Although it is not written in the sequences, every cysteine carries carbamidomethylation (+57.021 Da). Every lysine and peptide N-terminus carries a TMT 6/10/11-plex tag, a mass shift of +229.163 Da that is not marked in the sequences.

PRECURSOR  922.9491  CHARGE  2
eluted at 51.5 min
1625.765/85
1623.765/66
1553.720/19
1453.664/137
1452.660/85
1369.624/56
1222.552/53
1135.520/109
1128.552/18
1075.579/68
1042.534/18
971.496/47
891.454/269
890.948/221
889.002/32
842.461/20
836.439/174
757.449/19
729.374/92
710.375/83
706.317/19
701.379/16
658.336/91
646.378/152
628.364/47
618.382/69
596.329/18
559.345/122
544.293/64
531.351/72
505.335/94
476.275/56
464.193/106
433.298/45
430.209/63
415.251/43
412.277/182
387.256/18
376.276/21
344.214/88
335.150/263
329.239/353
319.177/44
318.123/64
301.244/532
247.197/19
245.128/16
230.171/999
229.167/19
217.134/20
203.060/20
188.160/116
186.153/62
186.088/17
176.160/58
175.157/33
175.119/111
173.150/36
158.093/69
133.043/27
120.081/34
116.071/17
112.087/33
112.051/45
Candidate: VM[Oxidation]FSPFGQIEECR (0.99)
Elemental formula: C78[13C]4H126N19[15N]O24S2; Precursor error: +2.0 ppm; Matched intensity: 70%; Bond coverage: 8 of 12; From protein: CUGBP Elav-like family member 2 (Celf2, Q9Z0H4); Measured neutral mass: 1843.884 Da; Residues whose order the peaks leave open: P5-Q8, I9-E10
Fragment annotation: intact tag = 230.171, a1 = 301.244, b1 = 329.239, p-CH4SO 2+ isotope = 891.454, y2 = 335.150, p-CH4SO 2+ = 890.948, b2-CH4SO = 412.277, b4-CH4SO = 646.378, y12-CH4SO isotope = 1453.664, b3-CH4SO = 559.345, y1 = 175.119, y9 = 1135.520, y3 = 464.193, y12-CH4SO = 1452.660, b4 = 710.375, y1-NH3 = 158.093, b8-CH4SO = 1075.579, y2-NH3 = 318.123, internal PFGQ = 430.209, b2 = 476.275, y11 = 1369.624, y10 = 1222.552, immonium F = 120.081, immonium R-NH3 = 112.087, immonium C(cam) = 133.043, y5 = 706.317

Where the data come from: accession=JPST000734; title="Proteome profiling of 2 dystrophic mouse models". The sample was sourced from Mus musculus. Experimental condition: strain: C57BL/6 background; material: tibialis anterior muscle; health: mixed: healthy and Duchenne muscular dystrophy models; time: 80 weeks of age; multiplexed genotypes: wild type, mdx, mdx52 (3 mice each); fraction: IEF fraction 53. Peptides were generated by digestion with trypsin. Measured on Q Exactive (HCD).